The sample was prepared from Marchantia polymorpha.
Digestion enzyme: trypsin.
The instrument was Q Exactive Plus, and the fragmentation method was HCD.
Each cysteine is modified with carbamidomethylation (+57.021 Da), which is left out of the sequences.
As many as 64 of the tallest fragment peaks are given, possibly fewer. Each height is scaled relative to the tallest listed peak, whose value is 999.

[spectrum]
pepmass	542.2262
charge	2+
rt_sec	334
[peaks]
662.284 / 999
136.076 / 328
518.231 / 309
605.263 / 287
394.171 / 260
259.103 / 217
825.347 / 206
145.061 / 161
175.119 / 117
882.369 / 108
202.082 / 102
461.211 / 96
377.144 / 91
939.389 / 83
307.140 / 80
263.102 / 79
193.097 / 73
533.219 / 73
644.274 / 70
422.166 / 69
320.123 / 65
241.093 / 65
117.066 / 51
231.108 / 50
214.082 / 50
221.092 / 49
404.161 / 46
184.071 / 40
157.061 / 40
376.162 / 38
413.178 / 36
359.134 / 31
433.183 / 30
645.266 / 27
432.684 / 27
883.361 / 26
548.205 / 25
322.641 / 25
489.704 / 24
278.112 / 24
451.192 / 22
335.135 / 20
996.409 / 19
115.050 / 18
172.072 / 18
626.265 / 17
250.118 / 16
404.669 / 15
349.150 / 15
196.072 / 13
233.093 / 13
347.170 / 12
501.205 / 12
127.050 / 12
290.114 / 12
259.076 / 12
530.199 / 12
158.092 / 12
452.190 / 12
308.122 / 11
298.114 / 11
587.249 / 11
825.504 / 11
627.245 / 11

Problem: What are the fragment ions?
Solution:
175.12  y1
347.17  y3
461.21  y5
518.23  y6
605.26  y7
662.28  y8
825.35  y9
413.18  y9 2+
882.37  y10
939.39  y11
996.41  y12
145.06  b2
202.08  b3
259.10  b4
422.17  b5
158.09  y1-NH3
501.21  y6-NH3
587.25  y7-H2O
644.27  y8-H2O
322.64  y8-H2O 2+
432.68  y10-H2O 2+
489.70  y12-H2O 2+
127.05  b2-H2O
184.07  b3-H2O
241.09  b4-H2O
548.21  b7-H2O
117.07  a2
231.11  a4
394.17  a5
533.22  prec-H2O 2+
115.05  GG internal
172.07  GGG internal
193.10  GY-CO internal
221.09  GY internal
278.11  GGY internal
290.11  YGS-H2O internal
308.12  YGS internal
335.14  GGGY internal
136.08  Imm-Y

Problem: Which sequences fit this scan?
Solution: SGGGYGSGGGGDR
Confidence in the match: 99%